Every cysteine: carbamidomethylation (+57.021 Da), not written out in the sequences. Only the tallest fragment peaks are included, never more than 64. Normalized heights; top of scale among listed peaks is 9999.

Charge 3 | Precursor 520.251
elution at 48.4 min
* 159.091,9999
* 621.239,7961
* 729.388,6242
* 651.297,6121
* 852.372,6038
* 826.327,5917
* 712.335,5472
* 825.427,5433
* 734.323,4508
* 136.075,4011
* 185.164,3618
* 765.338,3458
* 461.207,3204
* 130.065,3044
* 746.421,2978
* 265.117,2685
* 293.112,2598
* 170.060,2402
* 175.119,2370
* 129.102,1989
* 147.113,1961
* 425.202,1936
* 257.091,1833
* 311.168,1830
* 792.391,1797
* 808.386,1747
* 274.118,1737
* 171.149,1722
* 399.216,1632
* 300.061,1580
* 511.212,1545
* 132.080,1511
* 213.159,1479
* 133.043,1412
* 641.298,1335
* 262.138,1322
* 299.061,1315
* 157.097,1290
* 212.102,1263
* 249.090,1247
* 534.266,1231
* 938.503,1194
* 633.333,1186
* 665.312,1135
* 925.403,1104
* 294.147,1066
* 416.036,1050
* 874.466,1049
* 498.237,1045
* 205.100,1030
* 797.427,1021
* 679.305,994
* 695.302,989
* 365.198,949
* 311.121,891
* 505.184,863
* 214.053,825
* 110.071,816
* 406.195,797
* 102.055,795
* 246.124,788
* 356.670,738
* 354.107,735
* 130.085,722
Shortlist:
1. SGQRPDAILCGNDR | 90%
Modifications: only the fixed ones; Calculated mass: 1557.7318 Da; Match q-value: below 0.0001; Precursor neutral mass: 1557.731 Da
Peak labels: Imm-C(cam) = 133.043 | y1 = 175.119 | y5^2 = 311.121 | b7^2 = 356.670 | y4 = 461.207 | y5 = 621.239 | b6 = 641.298 | b7-NH3 = 695.302 | b7 = 712.335 | y6 = 734.323 | a8 = 797.427 | b8-NH3 = 808.386 | b8 = 825.427 | b9 = 938.503
Further peaks fit a co-eluting peptide: WSNPEYDK [z=2] - y1 = 147.113 | y2 = 262.138 | b2 = 274.118 | y3 = 425.202 | y5 = 651.297 | y6 = 765.338 | y7 = 852.372

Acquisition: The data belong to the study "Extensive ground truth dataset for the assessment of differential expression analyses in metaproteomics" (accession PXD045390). Cleaved with trypsin. Fragmentation by HCD; spectra measured on Orbitrap Exploris 480.